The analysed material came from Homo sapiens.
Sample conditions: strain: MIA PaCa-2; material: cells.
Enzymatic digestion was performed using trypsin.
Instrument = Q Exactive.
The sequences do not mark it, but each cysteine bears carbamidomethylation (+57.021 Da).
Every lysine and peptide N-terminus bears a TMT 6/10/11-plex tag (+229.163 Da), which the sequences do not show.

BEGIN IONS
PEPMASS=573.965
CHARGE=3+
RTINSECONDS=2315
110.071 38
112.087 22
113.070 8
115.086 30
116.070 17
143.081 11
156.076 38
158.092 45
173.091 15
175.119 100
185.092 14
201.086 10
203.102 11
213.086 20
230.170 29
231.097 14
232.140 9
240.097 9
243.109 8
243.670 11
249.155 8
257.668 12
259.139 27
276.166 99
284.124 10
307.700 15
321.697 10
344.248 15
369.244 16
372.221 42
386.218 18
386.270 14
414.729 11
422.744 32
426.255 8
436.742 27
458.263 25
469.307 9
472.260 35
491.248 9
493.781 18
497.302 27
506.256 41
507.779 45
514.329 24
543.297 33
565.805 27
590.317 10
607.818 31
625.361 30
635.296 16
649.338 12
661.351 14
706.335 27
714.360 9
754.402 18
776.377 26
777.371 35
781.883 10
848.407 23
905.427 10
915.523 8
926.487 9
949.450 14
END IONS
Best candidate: RQQETAAAETETR
Est. probability: 0.99
Formula: C66[13C]4H119N22[15N]O27; Calculated mass: 1718.8750 Da; Bond coverage: 11 of 12; From protein: Neurosecretory protein VGF (VGF, O15240); Protein's organism: Homo sapiens; Measured neutral mass: 1718.873 Da; Stretches of unproven order: T10-E11
Assignments:
112.087  Imm-R-NH3
115.086  internal AA-CO
143.081  internal AA
158.092  y1-NH3
173.091  internal TA
175.119  y1
201.086  internal AE
203.102  internal ET-CO
213.086  internal ET-H2O
230.170  whole tag
231.097  internal ET
249.155  b2-NH3++
257.668  b2++
259.139  y2-NH3
276.166  y2
321.697  b3++
386.218  b4++
386.270  b1
436.742  b5++
472.260  b6++
497.302  b2-NH3
506.256  y4
507.779  b7++
514.329  b2
543.297  b8++
607.818  b9++
625.361  b3-NH3
635.296  y5
649.338  b10-H2O++
706.335  y6
754.402  b4-NH3
777.371  y7
848.407  y8
926.487  b6-NH3
949.450  y9